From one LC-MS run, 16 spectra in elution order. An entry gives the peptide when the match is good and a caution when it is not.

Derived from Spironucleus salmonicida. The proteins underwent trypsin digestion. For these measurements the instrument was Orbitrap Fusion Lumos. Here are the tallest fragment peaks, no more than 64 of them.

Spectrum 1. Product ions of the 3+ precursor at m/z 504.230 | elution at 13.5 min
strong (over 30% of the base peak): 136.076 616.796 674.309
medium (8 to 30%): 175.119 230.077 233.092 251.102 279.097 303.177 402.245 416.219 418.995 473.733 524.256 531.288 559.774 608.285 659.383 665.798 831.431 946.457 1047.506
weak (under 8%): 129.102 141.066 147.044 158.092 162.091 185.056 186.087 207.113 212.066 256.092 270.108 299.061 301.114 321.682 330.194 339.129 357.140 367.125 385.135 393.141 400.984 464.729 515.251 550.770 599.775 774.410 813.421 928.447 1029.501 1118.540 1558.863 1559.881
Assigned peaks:
* 136.076 = Imm-Y
* 158.092 = y1-NH3
* 175.119 = y1
* 186.087 = int NA
* 230.077 = int DN
* 251.102 = a2
* 279.097 = b2
* 301.114 = int DNA
* 303.177 = y2
* 321.682 = y5-NH3(2+)
* 330.194 = y5(2+)
* 393.141 = b3
* 402.245 = y3
* 416.219 = y7(2+)
* 464.729 = y8-H2O(2+)
* 473.733 = y8(2+)
* 515.251 = y9-H2O(2+)
* 524.256 = y9(2+)
* 531.288 = y4
* 550.770 = y10-H2O(2+)
* 559.774 = y10(2+)
* 608.285 = y11-NH3(2+)
* 616.796 = y11(2+)
* 659.383 = y5
* 665.798 = y12-NH3(2+)
* 674.309 = y12(2+)
* 774.410 = y6
* 813.421 = y7-H2O
* 831.431 = y7
* 928.447 = y8-H2O
* 946.457 = y8
* 1029.501 = y9-H2O
* 1047.506 = y9
* 1118.540 = y10
Proposed sequence: YDNATDGDKEVQR (prob. 99%)
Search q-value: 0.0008; Residues whose order the peaks leave open: none

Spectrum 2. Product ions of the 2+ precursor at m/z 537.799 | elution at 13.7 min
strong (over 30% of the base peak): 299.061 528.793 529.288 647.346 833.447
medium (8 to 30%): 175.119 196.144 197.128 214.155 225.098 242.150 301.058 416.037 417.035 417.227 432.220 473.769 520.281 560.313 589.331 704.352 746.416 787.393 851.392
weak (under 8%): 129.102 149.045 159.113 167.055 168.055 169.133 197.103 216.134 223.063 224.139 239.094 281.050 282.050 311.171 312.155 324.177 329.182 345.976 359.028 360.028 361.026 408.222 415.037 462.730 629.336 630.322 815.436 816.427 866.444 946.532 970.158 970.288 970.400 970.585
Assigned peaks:
* 175.119 = y1
* 214.155 = a2
* 216.134 = int SK
* 224.139 = b2-H2O
* 242.150 = b2
* 311.171 = b3-H2O
* 312.155 = b3-NH3
* 324.177 = y5(2+)
* 329.182 = b3
* 408.222 = y7-H2O(2+)
* 417.227 = y7(2+)
* 432.220 = y3
* 473.769 = y8(2+)
* 528.793 = parent-H2O(2+)
* 529.288 = parent-NH3(2+)
* 560.313 = y4
* 629.336 = y5-H2O
* 630.322 = y5-NH3
* 647.346 = y5
* 746.416 = y6
* 815.436 = y7-H2O
* 816.427 = y7-NH3
* 833.447 = y7
* 946.532 = y8
Proposed sequence: QLSVSKQER (prob. 99%)
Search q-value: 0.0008; Residues whose order the peaks leave open: Q7-E8

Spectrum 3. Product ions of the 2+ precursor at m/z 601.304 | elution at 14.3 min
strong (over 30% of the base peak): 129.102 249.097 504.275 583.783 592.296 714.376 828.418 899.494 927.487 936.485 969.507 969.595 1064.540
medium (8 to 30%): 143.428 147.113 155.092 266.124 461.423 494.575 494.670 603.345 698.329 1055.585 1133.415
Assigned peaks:
* 129.102 = y1-H2O
* 147.113 = y1
* 249.097 = b2-NH3
* 266.124 = b2
* 504.275 = y5
* 592.296 = parent-H2O(2+)
* 603.345 = y6
* 698.329 = b6
* 936.485 = y9
* 1064.540 = y10
Proposed sequence: HQTTMVGTQAK (prob. 99%)
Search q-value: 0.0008; Residues whose order the peaks leave open: T3-M5, G7-A10

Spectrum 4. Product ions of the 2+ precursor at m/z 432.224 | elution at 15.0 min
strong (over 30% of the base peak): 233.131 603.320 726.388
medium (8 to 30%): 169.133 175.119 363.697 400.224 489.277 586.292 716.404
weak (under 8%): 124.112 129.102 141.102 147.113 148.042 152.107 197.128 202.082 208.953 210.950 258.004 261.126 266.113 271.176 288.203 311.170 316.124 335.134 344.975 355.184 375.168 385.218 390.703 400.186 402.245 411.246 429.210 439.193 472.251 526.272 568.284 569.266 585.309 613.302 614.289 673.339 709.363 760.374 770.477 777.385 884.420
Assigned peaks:
* 175.119 = y1
* 197.128 = b2-CH4SO
* 202.082 = int NS
* 233.131 = a2
* 261.126 = b2
* 271.176 = y2-NH3
* 288.203 = y2
* 311.170 = b3-CH4SO
* 316.124 = int NSN
* 375.168 = b3
* 385.218 = y3-NH3
* 400.224 = parent-CH4SO(2+)
* 402.245 = y3
* 429.210 = int INSN
* 472.251 = y4-NH3
* 489.277 = y4
* 585.309 = y5-H2O
* 586.292 = y5-NH3
* 603.320 = y5
* 716.404 = y6
Proposed sequence: M[+15.9949]INSNIR (prob. 99%)
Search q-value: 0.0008; Residues whose order the peaks leave open: none

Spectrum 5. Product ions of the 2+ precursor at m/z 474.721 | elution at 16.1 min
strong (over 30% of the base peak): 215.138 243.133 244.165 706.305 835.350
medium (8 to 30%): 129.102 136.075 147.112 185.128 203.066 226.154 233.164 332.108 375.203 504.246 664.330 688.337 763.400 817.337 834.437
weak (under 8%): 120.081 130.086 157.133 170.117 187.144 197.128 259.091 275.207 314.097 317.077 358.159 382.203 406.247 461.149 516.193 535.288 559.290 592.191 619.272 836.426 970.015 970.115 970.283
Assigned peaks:
* 129.102 = y1-H2O
* 130.086 = y1-NH3
* 147.112 = y1
* 203.066 = int SD
* 215.138 = a2
* 226.154 = y2-H2O
* 243.133 = b2
* 244.165 = y2
* 314.097 = int ESD-H2O
* 332.108 = int ESD
* 375.203 = y3
* 461.149 = int ESDE
* 504.246 = y4
* 619.272 = y5
* 706.305 = y6
* 817.337 = y7-H2O
* 835.350 = y7
Proposed sequence: IESDEMPK (prob. 99%)
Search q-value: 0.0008; Residues whose order the peaks leave open: none
Likely interfering peptide: IAVEEMKK, 2+, precursor 474.26. Ions: b2 185.128, y2 275.207, y3 406.247, y4 535.288, y5 664.330, y6 763.400, y7 834.437

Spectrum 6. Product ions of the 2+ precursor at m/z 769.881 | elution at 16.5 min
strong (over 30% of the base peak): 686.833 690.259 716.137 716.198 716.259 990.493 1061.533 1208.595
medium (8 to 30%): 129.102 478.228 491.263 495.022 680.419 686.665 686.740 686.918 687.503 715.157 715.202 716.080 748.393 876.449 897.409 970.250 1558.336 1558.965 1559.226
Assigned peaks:
* 478.228 = b4
* 748.393 = y7
* 876.449 = y8
* 990.493 = y9
* 1061.533 = y10
* 1208.595 = y11
Proposed sequence: SDKFANQTNLSASR (prob. 90%)
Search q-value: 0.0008; Residues whose order the peaks leave open: S1-K3, T8-R14

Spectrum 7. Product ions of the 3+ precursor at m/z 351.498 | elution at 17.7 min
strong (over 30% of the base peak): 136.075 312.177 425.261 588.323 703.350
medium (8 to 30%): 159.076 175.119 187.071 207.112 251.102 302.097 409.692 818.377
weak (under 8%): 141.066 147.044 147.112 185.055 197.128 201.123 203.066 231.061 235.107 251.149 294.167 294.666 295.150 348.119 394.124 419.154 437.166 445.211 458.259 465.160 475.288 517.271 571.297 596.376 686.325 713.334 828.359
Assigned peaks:
* 136.075 = Imm-Y
* 159.076 = int AD-CO
* 175.119 = y1
* 187.071 = int AD
* 203.066 = int DD-CO
* 207.112 = a2
* 231.061 = int DD
* 235.107 = b2
* 251.149 = int LH
* 294.167 = y2-H2O
* 294.666 = y4(2+)
* 295.150 = y2-NH3
* 302.097 = int ADD
* 312.177 = y2
* 394.124 = int DDY
* 409.692 = y6(2+)
* 425.261 = y3
* 437.166 = a4
* 445.211 = y7(2+)
* 465.160 = b4
* 571.297 = y4-NH3
* 588.323 = y4
* 686.325 = y5-NH3
* 703.350 = y5
* 818.377 = y6
Proposed sequence: YADDYLHR (prob. 99%)
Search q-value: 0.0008; Residues whose order the peaks leave open: none

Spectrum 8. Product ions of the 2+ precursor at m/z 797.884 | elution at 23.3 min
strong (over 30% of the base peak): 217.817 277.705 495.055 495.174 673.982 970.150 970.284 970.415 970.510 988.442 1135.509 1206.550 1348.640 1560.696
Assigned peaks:
* 970.415 = y8-H2O
* 988.442 = y8
* 1135.509 = y9
* 1206.550 = y10
Proposed sequence: IFQAFQNEQDAQR (prob. 90%)
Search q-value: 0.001; Residues whose order the peaks leave open: I1-Q3, Q6-R13

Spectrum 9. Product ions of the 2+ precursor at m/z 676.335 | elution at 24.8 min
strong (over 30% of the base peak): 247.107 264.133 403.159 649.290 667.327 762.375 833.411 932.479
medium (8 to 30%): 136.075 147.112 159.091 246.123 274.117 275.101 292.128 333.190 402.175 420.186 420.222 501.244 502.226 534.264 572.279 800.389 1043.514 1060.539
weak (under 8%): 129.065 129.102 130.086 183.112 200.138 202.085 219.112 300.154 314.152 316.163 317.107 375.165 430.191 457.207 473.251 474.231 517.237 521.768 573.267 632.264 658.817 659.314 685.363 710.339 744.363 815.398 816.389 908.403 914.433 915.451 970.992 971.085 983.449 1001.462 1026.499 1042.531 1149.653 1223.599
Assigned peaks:
* 129.102 = y1-H2O
* 130.086 = y1-NH3
* 136.075 = Imm-Y
* 147.112 = y1
* 159.091 = Imm-W
* 264.133 = a2
* 274.117 = b2-H2O
* 275.101 = b2-NH3
* 292.128 = b2
* 300.154 = int ALD
* 316.163 = y2-NH3
* 317.107 = int DNS
* 333.190 = y2
* 402.175 = b3-H2O
* 403.159 = b3-NH3
* 420.186 = b3
* 420.222 = y3
* 430.191 = int LDNS
* 501.244 = b4-H2O
* 502.226 = b4-NH3
* 517.237 = y4-NH3
* 521.768 = y9-H2O(2+)
* 534.264 = y4
* 572.279 = b5-H2O
* 573.267 = b5-NH3
* 632.264 = y5-NH3
* 649.290 = y5
* 667.327 = parent-H2O(2+)
* 685.363 = b6-H2O
* 744.363 = y6-H2O
* 762.375 = y6
* 800.389 = b7-H2O
* 815.398 = y7-H2O
* 816.389 = y7-NH3
* 833.411 = y7
* 914.433 = b8-H2O
* 915.451 = y8-NH3
* 932.479 = y8
* 1001.462 = b9-H2O
* 1042.531 = y9-H2O
* 1043.514 = y9-NH3
* 1060.539 = y9
* 1223.599 = y10
Proposed sequence: QYQVALDNSWK (prob. 99%)
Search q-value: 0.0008; Residues whose order the peaks leave open: none

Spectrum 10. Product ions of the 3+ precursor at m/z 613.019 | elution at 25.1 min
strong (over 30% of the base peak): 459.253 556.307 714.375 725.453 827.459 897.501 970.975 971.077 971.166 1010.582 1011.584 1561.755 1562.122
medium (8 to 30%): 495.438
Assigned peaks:
* 459.253 = y5
* 556.307 = y6
* 714.375 = y8
* 827.459 = y9
* 897.501 = b9
* 1010.582 = b10
Proposed sequence: VGIEPSKSVLLTGPPGTGK (prob. 90%)
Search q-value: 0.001; Residues whose order the peaks leave open: V1-V9, T12-G13, P15-K19

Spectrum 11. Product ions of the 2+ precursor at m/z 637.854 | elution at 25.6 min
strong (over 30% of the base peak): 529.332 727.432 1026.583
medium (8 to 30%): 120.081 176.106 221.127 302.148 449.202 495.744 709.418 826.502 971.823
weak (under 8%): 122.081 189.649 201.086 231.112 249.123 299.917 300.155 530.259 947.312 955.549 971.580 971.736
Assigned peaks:
* 120.081 = Imm-F
* 201.086 = int AE
* 221.127 = a2
* 231.112 = b2-H2O
* 249.123 = b2
* 300.155 = int AEV
* 302.148 = b3-H2O
* 449.202 = b4
* 529.332 = y5
* 530.259 = b5-H2O
* 709.418 = y7-H2O
* 727.432 = y7
* 826.502 = y8
* 955.549 = y9
* 1026.583 = y10
Proposed sequence: FTAEVPTPTLAK (prob. 90%)
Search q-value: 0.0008; Residues whose order the peaks leave open: F1-T2, P6-T7, P8-K12

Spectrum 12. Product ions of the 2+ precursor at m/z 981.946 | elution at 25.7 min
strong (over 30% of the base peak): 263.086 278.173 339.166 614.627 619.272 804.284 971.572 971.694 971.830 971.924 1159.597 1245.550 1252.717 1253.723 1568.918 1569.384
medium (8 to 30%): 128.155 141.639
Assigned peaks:
* 263.086 = y2
* 804.284 = y7
* 1159.597 = b11
* 1245.550 = y11
Proposed sequence: VFDDAGIIEKAPEEADDE (prob. 60%); or something unlisted (prob. 40%)

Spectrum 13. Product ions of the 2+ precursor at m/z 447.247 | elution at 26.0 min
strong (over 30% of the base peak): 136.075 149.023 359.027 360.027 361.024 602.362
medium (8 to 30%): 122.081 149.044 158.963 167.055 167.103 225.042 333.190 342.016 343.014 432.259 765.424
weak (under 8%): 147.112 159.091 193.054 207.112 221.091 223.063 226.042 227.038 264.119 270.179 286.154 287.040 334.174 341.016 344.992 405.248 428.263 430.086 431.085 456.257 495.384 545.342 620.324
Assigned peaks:
* 136.075 = Imm-Y
* 147.112 = y1
* 159.091 = Imm-W
* 270.179 = int GIV
* 333.190 = y2
* 334.174 = int YGI
* 432.259 = y3
* 456.257 = int GIVW
* 545.342 = y4
* 602.362 = y5
* 765.424 = y6
Proposed sequence: GAYGIVWK (prob. 99%)
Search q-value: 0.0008; Residues whose order the peaks leave open: G1-A2

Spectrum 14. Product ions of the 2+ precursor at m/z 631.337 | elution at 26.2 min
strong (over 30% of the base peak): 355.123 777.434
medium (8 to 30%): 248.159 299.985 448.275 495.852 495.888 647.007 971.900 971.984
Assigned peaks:
* 248.159 = y2
* 355.123 = b3-NH3
* 448.275 = y4
* 777.434 = y7
Proposed sequence: QDQIDTISITK (prob. 90%)
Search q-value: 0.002; Residues whose order the peaks leave open: Q1-I4, D5-I7, S8-I9, T10-K11

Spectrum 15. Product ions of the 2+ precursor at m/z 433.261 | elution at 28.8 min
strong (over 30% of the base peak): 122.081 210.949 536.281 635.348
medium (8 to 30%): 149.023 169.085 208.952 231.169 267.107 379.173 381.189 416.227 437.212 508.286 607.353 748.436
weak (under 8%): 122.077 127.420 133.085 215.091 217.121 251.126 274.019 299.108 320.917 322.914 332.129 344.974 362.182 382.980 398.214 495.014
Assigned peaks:
* 231.169 = y2
* 267.107 = b2
* 362.182 = b3-H2O
* 437.212 = b4
* 508.286 = a5
* 536.281 = b5
* 607.353 = a6
* 635.348 = b6
* 748.436 = b7
Proposed sequence: HELGVVLV (prob. 98%)
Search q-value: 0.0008; Residues whose order the peaks leave open: H1-E2, L3-G4

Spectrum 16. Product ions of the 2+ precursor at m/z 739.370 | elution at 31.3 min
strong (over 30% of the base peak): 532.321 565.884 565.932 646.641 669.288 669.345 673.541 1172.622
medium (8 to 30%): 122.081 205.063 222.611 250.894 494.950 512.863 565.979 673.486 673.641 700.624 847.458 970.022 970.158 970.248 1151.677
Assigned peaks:
* 205.063 = b2
* 532.321 = y4
* 847.458 = y7
* 1172.622 = y10
Proposed sequence: M[+15.9949]GTPVESLDPLFR (prob. 90%)
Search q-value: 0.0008; Residues whose order the peaks leave open: M1-G2, P4-E6, S7-D9, P10-R13